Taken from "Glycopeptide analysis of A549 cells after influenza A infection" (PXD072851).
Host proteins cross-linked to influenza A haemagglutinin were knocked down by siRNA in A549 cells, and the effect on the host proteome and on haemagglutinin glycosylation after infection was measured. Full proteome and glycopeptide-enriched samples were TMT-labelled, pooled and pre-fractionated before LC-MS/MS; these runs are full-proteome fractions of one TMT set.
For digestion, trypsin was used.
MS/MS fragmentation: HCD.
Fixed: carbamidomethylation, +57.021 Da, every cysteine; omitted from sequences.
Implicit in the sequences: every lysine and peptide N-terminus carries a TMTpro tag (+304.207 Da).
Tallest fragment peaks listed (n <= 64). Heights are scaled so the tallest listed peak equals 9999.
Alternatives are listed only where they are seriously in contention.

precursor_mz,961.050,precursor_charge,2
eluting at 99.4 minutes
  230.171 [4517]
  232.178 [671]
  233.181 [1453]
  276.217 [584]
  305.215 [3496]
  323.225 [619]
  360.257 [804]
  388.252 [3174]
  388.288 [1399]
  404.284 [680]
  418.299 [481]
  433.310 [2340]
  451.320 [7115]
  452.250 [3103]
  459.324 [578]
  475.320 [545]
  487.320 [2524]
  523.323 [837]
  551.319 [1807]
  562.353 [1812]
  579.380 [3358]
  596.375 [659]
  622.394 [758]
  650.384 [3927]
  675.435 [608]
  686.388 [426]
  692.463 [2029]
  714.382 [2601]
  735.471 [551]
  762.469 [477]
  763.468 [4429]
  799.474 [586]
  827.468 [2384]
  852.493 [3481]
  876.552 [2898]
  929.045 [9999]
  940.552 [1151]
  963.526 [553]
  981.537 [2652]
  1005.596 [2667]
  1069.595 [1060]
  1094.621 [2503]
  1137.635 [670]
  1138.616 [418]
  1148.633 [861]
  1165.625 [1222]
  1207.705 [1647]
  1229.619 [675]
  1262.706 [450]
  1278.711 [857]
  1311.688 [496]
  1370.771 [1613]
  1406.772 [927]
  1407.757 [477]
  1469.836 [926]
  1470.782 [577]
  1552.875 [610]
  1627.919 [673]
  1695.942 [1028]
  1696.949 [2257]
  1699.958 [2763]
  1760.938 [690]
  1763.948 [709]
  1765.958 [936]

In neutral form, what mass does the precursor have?
Subtract 1.00728 from the m/z and multiply the result by 2: 1920.085 Da.

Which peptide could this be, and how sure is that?
M[Oxidation]VYLLECLQK, 90%

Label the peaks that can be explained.
451.32,y1
579.38,y2
692.46,y3
852.49,y4
981.54,y5
1094.62,y6
1207.71,y7
1370.77,y8
1469.84,y9
452.25,b1
551.32,b2
714.38,b3
827.47,b4
940.55,b5
1069.60,b6
1229.62,b7
433.31,y1-H2O
562.35,y2-NH3
675.44,y3-NH3
963.53,y5-H2O
487.32,b2-CH4SO
650.38,b3-CH4SO
763.47,b4-CH4SO
876.55,b5-CH4SO
1005.60,b6-CH4SO
1165.63,b7-CH4SO
1278.71,b8-CH4SO
1406.77,b9-CH4SO
523.32,a2
686.39,a3
799.47,a4
929.05,parent-CH4SO++
305.22,intact tag

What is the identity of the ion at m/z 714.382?
The ion at m/z 714.382 is b3, corresponding to the first 3 residues (MVY), charge 1+.

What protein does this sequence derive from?
Probable ATP-dependent RNA helicase DDX41 (DDX41, Q9UJV9, Homo sapiens), residues 421 to 430.

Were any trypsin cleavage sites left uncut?
No site was missed.

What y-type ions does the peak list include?
y1, y2, y3, y4, y5, y6, y7, y8 and y9.